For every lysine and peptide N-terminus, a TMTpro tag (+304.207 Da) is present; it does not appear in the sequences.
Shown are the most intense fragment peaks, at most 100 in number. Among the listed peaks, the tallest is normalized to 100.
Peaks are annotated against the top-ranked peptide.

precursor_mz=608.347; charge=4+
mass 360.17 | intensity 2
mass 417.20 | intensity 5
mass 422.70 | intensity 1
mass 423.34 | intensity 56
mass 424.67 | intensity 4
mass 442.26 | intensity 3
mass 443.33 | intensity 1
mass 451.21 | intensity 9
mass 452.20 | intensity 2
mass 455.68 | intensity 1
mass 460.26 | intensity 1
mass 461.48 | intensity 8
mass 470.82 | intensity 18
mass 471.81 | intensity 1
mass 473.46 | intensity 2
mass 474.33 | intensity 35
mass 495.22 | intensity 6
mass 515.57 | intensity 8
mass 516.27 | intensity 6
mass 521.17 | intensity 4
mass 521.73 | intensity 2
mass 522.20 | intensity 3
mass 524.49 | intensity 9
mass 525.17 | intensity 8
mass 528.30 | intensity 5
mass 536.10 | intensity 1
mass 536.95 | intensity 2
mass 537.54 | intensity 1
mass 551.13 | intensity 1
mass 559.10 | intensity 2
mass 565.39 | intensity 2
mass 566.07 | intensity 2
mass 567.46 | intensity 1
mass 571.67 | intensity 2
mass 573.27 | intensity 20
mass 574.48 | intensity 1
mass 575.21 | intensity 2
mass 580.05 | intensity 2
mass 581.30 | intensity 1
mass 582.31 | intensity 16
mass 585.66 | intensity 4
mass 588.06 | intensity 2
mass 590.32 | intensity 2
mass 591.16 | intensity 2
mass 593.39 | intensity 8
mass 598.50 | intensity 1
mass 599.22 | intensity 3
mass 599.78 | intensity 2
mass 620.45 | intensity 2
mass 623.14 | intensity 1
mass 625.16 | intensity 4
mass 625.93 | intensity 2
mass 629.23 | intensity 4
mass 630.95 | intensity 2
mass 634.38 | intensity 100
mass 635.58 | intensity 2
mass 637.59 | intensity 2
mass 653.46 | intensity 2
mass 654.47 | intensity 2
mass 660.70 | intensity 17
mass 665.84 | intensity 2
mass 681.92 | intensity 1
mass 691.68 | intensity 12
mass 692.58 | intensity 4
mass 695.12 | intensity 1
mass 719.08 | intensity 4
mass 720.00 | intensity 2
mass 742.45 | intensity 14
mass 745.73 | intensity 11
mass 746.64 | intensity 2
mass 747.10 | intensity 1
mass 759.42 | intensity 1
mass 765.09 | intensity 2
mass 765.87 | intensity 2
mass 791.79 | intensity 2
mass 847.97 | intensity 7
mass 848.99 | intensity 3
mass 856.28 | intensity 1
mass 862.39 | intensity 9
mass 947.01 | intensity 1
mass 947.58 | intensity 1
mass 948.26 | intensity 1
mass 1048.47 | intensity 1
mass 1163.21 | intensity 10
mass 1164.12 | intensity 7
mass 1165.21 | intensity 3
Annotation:
634.38: y6²⁺
423.34: y6³⁺
474.33: b5²⁺
573.27: b7-H2O²⁺
470.82: y3²⁺
582.31: b7²⁺
742.45: y8²⁺
691.68: y7²⁺
745.73: b10²⁺
1163.21: b7
524.49: b6²⁺
451.21: y1
1164.12: b7 13C
521.17: y4²⁺
719.08: b3
585.66: y5²⁺
791.79: y9²⁺
452.20: y1 13C
720.00: b3 13C
Candidate: EWVEVTDPETGKK [very high, 99%]
Modifications: only the fixed ones
Formula: C91[13C]21H179N19[15N]6O33
Theoretical neutral mass: 2429.3624 Da
Share of listed intensity explained: 63%
Bonds covered: 9 of 12
Observed mass: 2429.359 Da
Order not fixed by the main ion series: E1-V3, G11-K12

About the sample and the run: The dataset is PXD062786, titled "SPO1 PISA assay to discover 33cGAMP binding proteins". Organism: Bacillus phage SPO1. The study asks which proteins in Bacillus phage SPO1-infected cell lysate bind the bacterial immune signal 3′3′-cGAMP, as part of discovering the anti-CBASS protein Acb4. Lysates were incubated with buffer, 3′3′-cGAMP or 3′3′-cGG, heated across a temperature gradient, and the soluble proteins were compared by TMT-multiplexed proteome integral solubility alteration (PISA) proteomics. Conditions of this sample: material: phage-infected cell lysate; extract: soluble protein after heat treatment (PISA); multiplexed conditions: buffer control, 3′3′-cGAMP 200 µM, 3′3′-cGG 200 µM; heat gradient 48–58 °C. Enzyme used for proteolysis: trypsin. Precursors were fragmented using CID; instrument: Orbitrap Eclipse. Fragment tolerance: 0.5 m/z.